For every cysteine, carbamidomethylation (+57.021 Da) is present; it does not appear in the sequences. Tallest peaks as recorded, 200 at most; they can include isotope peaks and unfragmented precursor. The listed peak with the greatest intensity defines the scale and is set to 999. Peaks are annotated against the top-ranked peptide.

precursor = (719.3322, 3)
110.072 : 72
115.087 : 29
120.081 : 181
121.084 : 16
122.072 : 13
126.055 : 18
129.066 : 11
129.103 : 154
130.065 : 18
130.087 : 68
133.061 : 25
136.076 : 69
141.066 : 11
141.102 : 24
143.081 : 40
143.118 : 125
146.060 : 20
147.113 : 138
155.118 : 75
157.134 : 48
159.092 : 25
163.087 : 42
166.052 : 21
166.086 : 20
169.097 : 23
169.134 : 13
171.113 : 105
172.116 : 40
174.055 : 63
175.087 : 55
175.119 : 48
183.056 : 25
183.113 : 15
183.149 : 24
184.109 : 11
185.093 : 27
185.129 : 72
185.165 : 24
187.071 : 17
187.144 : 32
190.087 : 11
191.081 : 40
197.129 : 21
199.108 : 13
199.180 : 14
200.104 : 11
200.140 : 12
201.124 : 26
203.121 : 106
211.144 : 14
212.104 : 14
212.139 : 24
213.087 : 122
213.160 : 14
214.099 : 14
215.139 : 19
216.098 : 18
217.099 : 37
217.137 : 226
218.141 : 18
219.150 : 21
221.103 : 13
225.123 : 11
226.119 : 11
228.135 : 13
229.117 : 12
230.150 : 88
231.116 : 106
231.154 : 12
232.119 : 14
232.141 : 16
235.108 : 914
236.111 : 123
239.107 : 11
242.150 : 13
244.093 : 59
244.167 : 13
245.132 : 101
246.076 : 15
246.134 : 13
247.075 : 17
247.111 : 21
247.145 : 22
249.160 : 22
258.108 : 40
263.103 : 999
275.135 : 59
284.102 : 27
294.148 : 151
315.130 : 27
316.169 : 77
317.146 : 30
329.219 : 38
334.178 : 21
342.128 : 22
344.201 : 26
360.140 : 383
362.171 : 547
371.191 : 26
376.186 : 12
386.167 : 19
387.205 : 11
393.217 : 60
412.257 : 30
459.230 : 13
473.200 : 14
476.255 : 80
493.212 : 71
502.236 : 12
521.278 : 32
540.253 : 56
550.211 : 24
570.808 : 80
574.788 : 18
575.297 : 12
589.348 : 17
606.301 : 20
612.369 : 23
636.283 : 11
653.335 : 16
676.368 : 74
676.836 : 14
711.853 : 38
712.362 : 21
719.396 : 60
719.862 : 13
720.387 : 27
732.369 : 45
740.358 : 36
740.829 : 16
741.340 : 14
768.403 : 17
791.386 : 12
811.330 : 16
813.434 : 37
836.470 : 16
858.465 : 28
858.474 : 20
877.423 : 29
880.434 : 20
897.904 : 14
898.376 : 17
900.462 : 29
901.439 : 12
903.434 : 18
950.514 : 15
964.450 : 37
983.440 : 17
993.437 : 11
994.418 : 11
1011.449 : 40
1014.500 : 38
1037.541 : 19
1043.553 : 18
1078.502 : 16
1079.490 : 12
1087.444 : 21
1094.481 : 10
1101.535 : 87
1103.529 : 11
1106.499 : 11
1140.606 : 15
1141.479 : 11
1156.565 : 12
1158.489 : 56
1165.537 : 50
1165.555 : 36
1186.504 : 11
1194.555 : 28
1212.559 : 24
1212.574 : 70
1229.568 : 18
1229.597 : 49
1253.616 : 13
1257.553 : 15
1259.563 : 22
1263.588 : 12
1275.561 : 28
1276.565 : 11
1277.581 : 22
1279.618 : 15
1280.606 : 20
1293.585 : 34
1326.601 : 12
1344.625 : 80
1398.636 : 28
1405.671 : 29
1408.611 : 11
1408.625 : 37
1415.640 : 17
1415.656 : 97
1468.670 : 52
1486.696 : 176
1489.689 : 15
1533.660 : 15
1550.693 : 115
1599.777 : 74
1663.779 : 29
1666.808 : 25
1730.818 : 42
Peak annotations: H immonium at 110.072 | AA-CO internal at 115.087 | F immonium at 120.081 | F immonium M+1 at 121.084 | y1-H2O at 129.103 | y1-NH3 at 130.087 | AA internal at 143.081 | y1 at 147.113 | IA-CO internal at 157.134 | SI-H2O internal at 183.113 | IA internal at 185.129 | AD internal at 187.071 | SI internal at 201.124 | VM-CO internal at 203.121 | QS internal at 216.098 | MI-CO internal at 217.137 | MI-CO internal M+1 at 218.141 | FV-CO internal at 219.150 | y2-CH4SO at 230.150 | VM internal at 231.116 | y2-CH4SO M+1 at 231.154 | VM internal M+1 at 232.119 | a2 at 235.108 | a2 M+1 at 236.111 | DQ internal at 244.093 | MI internal at 245.132 | MI internal M+1 at 246.134 | M[Oxidation]V internal at 247.111 | FV internal at 247.145 | AAD internal at 258.108 | b2 at 263.103 | y2 at 294.148 | ADQ internal at 315.130 | MIA internal at 316.169 | y3-CH4SO at 329.219 | a3 at 334.178 | VMI internal at 344.201 | b3 at 362.171 | IAAD internal at 371.191 | y3-NH3 at 376.186 | AADQ internal at 386.167 | MIAA internal at 387.205 | y3 at 393.217 | y4-CH4SO at 476.255 | b4 at 493.212 | y4 at 540.253 | b5 at 606.301 | y5 at 653.335 | y6-CH4SO at 676.368 | y7-CH4SO at 813.434 | y7 at 877.423 | y8-CH4SO at 900.462 | y9-CH4SO at 1014.500 | precursor²⁺ at 1078.502 | y10-CH4SO at 1101.535 | y10 at 1165.537 | y11-CH4SO at 1229.597 | y11 at 1293.585 | y12-CH4SO at 1344.625 | y12 at 1408.625 | y13-CH4SO at 1415.656 | y14-CH4SO at 1486.696 | y14-NH3 at 1533.660 | y14 at 1550.693 | y15-CH4SO at 1599.777 | y15 at 1663.779 | y16-CH4SO at 1730.818
Proposed peptide: DFVMIAADQSNSHSIM[Oxidation]VM[Oxidation]K (very strong, 99%)
Formula: C90H146N24O31S3
Precursor error: -0.0 ppm
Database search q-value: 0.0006
Measured neutral mass: 2154.975 Da

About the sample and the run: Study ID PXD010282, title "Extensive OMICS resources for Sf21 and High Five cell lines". Species in the dataset: Spodoptera frugiperda and Trichoplusia ni. Sample details: strain: Sf21; material: cells; extract: tryptic peptides, high pH reversed-phase prefractionated; method: MaxQuant Andromeda peak list, HCD FTMS. Enzyme: trypsin. Note that fragments of known charge are reported as if singly charged.